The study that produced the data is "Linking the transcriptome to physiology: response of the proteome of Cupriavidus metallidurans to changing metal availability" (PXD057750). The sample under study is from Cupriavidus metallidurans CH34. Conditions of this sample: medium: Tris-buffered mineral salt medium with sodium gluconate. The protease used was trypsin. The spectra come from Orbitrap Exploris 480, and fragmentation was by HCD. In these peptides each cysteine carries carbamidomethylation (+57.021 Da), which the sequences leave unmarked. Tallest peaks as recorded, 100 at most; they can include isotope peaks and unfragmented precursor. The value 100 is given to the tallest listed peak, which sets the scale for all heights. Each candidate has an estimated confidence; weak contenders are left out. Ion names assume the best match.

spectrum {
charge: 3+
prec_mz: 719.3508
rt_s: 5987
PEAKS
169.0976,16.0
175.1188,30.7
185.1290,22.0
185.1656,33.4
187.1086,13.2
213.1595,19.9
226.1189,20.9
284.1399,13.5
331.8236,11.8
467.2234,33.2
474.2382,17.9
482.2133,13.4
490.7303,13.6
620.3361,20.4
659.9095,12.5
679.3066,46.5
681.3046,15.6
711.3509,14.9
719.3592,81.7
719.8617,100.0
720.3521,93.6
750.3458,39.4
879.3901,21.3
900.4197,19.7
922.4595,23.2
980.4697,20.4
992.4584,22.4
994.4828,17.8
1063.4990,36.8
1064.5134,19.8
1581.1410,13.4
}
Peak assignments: internal-AP at 169.10; y1 at 175.12; internal-AI at 185.13; internal-PW at 284.14; y3 at 467.22; b10-NH3++ at 482.21; b10++ at 490.73; y5 at 679.31; y6 at 750.35; y7 at 879.39; b10 at 980.47; y8 at 992.46; y9 at 1063.50
Best hit: GNKPDGGPWAIALEAPDYER [very likely]
PTMs: none
Elemental formula: C96H142N26O31
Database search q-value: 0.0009
Organism: Cupriavidus metallidurans
Measured neutral mass: 2155.031 Da